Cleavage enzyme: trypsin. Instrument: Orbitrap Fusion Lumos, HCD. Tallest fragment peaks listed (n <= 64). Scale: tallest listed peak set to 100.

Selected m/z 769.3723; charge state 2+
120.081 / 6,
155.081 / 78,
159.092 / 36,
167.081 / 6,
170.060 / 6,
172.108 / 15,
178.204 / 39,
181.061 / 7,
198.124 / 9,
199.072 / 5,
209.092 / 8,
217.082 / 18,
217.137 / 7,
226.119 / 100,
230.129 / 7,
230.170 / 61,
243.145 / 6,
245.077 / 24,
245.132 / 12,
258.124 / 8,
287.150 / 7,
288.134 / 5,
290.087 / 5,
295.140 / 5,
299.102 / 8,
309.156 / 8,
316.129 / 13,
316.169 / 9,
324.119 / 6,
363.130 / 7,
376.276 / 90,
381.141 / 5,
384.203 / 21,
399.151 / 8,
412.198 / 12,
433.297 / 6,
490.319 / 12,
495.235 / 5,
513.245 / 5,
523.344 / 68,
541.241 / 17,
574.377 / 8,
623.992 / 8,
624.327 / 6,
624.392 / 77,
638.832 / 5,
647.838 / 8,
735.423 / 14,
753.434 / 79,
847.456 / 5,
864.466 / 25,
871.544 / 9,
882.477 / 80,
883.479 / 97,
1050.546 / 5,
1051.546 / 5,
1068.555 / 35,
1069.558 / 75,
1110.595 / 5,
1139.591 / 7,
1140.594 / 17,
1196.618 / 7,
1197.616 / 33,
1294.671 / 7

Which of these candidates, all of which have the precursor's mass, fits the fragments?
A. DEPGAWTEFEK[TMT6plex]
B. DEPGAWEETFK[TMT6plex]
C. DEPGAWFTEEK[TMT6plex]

It is B, DEPGAWEETFK[TMT6plex]. Per candidate, the matched b and y ions number 7 for A, 10 for B and 8 for C.

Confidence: very strong
Assignments: 226.119 -> PGA internal | 376.276 -> y1+ | 882.477 -> y5+ | 753.434 -> y4+ | 155.081 -> PG internal | 624.392 -> y3+ | 523.344 -> y2+ | 230.170 -> intact tag | 159.092 -> imm W | 1068.555 -> y6+ | 864.466 -> y5-H2O+ | 245.077 -> b2+ | 217.082 -> a2+ | 541.241 -> PGAWE internal | 735.423 -> y4-H2O+ | 316.129 -> WE internal | 412.198 -> PGAW internal | 399.151 -> b4+ | 258.124 -> AW internal | 230.129 -> AW-CO internal | 1139.591 -> y7+ | 1196.618 -> y8+ | 120.081 -> imm F | 324.119 -> b3-H2O+ | 1051.546 -> y6-H2O+ isotope | 288.134 -> WE-CO internal | 381.141 -> b4-H2O+ | 1050.546 -> y6-H2O+